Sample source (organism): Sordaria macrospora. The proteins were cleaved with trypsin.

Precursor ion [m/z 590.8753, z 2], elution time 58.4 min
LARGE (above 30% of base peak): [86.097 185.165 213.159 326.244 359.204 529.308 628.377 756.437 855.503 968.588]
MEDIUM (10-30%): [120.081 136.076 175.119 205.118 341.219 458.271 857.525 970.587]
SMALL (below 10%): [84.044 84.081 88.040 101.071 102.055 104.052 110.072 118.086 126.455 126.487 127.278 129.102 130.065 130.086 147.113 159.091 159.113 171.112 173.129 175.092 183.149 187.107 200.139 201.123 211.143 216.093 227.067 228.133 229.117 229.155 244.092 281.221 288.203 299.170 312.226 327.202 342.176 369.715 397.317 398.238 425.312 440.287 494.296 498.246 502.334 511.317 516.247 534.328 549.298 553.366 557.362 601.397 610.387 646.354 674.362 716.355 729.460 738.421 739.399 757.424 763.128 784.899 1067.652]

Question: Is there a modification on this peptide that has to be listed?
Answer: No, there is none to report.

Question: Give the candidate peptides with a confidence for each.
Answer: {"IVLVQVAVPSR": "confident, 99%"}

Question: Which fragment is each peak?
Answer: b2 (213.159) | y7 (756.437) | immonium L/I (86.097) | a2 (185.165) | y9 (968.588) | y5 (529.308) | y6 (628.377) | y8 (855.503) | b3 (326.244) | y3 (359.204) | y4 (458.271) | y1 (175.119) | int(LVQ) (341.219) | int(VQ) (228.133) | immonium Q-NH3 (84.044) | immonium Q (101.071) | y3-NH3 (342.176) | y10 (1067.652) | y7-H2O(2+) (369.715) | a4 (397.317) | y10(2+) (534.328) | int(VLV) (312.226) | b5 (553.366) | int(VLVQ) (440.287) | b4 (425.312) | y7-H2O (738.421) | int(QVA) (299.170) | int(VQVA) (398.238) | int(VQV) (327.202) | int(VA) (171.112) | int(VQ-CO) (200.139)

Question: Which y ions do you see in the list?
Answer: y1, y3, y4, y5, y6, y7, y8, y9 and y10.